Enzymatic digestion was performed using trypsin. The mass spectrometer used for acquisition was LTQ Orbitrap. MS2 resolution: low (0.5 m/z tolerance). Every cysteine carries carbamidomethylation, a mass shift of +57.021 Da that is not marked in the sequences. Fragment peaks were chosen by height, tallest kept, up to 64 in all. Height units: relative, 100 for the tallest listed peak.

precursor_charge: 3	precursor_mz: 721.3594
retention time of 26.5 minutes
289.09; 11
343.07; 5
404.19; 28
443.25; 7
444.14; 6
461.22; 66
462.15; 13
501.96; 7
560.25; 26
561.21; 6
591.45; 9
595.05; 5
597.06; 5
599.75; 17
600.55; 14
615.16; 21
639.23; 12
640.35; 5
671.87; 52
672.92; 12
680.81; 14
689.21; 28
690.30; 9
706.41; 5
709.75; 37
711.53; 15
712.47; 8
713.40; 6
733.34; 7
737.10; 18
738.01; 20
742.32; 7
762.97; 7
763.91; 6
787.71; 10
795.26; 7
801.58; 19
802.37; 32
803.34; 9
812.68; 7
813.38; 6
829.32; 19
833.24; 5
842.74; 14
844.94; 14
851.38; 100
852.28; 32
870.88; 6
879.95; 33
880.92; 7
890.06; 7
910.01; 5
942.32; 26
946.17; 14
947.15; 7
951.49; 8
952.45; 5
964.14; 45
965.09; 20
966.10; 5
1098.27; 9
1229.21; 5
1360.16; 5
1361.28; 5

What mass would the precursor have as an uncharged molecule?
The m/z less the proton mass (1.00728), all multiplied by 3, is 2161.056 Da.

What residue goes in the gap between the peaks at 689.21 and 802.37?
Taking the difference yields 113.16, in agreement with leucine or isoleucine (L/I), residue mass 113.08.

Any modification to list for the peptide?
None.

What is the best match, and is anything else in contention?
#1 IFTDDGDSIPVTVLEVGDNR | almost certain, 99%

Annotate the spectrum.
289.09: y2, 404.19: y3, 443.25: y4-H2O, 461.22: y4, 462.15: y4 iso1, 501.96: y9^2, 560.25: y5, 561.21: y5 iso1, 599.75: y11^2, 671.87: b13-H2O^2, 680.81: b13^2, 689.21: y6, 690.30: y6 iso1, 802.37: y7, 803.34: y7 iso1, 833.24: b8-H2O, 851.38: b16^2 or b8, 870.88: b17-H2O^2, 879.95: b17^2, 951.49: y18^2

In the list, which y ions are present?
y2, y3, y4, y5, y6, y7, y9, y11 and y18.

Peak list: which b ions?
b13 and b17.